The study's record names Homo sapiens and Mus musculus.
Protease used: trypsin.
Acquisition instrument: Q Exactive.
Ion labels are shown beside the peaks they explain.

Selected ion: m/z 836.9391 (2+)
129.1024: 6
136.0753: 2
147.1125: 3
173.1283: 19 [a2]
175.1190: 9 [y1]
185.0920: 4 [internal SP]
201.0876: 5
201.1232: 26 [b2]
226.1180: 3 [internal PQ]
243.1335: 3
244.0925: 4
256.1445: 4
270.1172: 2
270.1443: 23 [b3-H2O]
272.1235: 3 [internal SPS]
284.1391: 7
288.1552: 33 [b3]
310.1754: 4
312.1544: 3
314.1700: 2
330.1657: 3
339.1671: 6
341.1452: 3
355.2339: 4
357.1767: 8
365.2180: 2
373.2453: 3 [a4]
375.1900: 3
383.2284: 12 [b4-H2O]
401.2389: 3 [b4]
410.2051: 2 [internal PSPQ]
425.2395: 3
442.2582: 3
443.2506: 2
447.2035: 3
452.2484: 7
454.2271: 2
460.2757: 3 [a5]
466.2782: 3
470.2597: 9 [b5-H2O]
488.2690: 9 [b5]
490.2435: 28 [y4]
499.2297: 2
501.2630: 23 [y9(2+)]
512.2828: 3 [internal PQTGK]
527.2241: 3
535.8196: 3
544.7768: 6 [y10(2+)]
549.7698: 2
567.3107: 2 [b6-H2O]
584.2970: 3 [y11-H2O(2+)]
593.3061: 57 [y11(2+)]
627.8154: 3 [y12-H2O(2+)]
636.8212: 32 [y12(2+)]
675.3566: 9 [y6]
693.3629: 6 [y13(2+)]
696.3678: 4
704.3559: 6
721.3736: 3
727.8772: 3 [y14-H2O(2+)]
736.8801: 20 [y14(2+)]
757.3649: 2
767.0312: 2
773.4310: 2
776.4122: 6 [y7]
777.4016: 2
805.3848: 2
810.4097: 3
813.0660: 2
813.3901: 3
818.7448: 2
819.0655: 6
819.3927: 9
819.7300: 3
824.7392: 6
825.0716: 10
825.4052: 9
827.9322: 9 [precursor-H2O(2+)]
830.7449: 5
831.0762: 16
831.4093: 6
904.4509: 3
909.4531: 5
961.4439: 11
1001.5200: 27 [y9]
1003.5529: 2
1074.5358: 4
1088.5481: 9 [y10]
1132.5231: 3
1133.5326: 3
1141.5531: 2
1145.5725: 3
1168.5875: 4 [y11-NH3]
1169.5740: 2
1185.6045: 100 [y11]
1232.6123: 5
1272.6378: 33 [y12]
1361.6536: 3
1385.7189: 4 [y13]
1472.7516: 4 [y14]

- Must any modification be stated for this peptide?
  No, there is none to report.

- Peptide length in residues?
  16 residues long.

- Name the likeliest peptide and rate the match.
  SLSLSPSPQTGKPSMR 99%

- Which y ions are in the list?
  y1, y4, y6, y7, y9, y10, y11, y12, y13 and y14.

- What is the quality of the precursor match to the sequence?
  The expected m/z is 836.9380, making the error +1.3 ppm.

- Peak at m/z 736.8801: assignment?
  What appears at m/z 736.8801 is y14(2+), namely the last 14 residues (SLSPSPQTGKPSMR), charge 2+.

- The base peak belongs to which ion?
  m/z 1185.6045 = y11; the last 11 residues (PSPQTGKPSMR), charge 1+.